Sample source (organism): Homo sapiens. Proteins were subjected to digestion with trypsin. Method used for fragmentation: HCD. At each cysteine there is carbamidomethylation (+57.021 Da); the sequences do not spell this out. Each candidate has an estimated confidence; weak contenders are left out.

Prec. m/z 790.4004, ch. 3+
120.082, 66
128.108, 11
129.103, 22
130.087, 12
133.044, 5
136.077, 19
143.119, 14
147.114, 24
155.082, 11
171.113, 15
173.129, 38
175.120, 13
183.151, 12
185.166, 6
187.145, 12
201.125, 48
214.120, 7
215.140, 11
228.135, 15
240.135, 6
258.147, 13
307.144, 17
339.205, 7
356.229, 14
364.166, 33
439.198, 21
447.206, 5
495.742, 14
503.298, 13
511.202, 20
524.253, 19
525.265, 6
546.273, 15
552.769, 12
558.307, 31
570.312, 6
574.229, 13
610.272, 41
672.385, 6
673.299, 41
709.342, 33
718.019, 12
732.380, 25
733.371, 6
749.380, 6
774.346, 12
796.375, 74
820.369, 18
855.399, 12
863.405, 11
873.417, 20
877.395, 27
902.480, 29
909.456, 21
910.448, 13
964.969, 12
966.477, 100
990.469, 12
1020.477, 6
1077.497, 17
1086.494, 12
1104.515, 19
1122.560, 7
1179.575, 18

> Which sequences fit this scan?
* VTPGSTCAVFGLGGVGLSVVM(+15.99)GCK (prob. 0.98)

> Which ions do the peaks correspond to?
immonium F = 120.08, y1-18 = 129.10, y1-17 = 130.09, immonium C(cam) = 133.04, int(AV-28) = 143.12, y1 = 147.11, int(PG) = 155.08, int(AV) = 171.11, a2 = 173.13, b2 = 201.13, int(GGV) = 214.12, int(GLG) = 228.14, int(GLS-18) = 240.14, int(GLS) = 258.15, y2 = 307.14, y3 = 364.17, y4-64 = 447.21, y4 = 511.20, b6-18 = 525.27, y5-64 = 546.27, int(PGSTCA) = 574.23, y5 = 610.27, y6 = 709.34, b8 = 774.35, y7 = 796.38, b9-18 = 855.40, b9 = 873.42, y9-64 = 902.48, y8 = 909.46, y9 = 966.48, b10 = 1020.48, b11 = 1077.50, y11 = 1122.56, y12 = 1179.58

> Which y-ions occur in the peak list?
y1, y2, y3, y4, y5, y6, y7, y8, y9, y11 and y12.

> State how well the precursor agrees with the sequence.
Expected m/z 790.3936; deviation +8.6 ppm.

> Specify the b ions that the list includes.
b2, b8, b9, b10 and b11.

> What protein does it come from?
Alcohol dehydrogenase 6 (ADH6, P28332), residues 190 to 213 (not unique: other genes encoding it, 1).